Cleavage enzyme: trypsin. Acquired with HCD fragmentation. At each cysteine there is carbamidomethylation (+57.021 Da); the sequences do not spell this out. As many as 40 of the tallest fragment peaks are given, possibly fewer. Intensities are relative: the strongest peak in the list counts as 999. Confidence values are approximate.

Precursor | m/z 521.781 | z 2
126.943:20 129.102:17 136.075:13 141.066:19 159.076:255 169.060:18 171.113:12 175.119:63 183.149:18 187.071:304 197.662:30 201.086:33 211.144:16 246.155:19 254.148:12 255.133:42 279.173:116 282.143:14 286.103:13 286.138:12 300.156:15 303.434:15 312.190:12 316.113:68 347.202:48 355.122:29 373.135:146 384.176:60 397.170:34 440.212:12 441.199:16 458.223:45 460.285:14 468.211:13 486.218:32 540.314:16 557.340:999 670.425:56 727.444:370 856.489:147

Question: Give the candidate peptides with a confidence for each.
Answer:
- DAEGLPLTAR (99%)

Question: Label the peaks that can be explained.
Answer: 557.340: y5, 727.444: y7, 187.071: b2, 159.076: a2, 856.489: y8, 373.135: b4, 279.173: y5²⁺, 316.113: b3, 175.119: y1, 670.425: y6, 347.202: y3, 458.223: a5, 201.086: int AE, 486.218: b5, 355.122: b4-H2O, 246.155: y2, 183.149: int LP-CO, 169.060: b2-H2O, 211.144: int LP, 540.314: y5-NH3, 300.156: int EGL, 282.143: int EGL-H2O, 460.285: y4, 468.211: b5-H2O, 171.113: int GL, 312.190: int PLT

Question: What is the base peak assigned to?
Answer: The signal at m/z 557.340 corresponds to y5, namely the last 5 residues (PLTAR), charge 1+.

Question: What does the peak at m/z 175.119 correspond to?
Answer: That peak, m/z 175.119, is y1: the last residue (R), charge 1+.

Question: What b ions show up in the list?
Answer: b2, b3, b4 and b5.

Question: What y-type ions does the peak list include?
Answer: y1, y2, y3, y4, y5, y6, y7 and y8.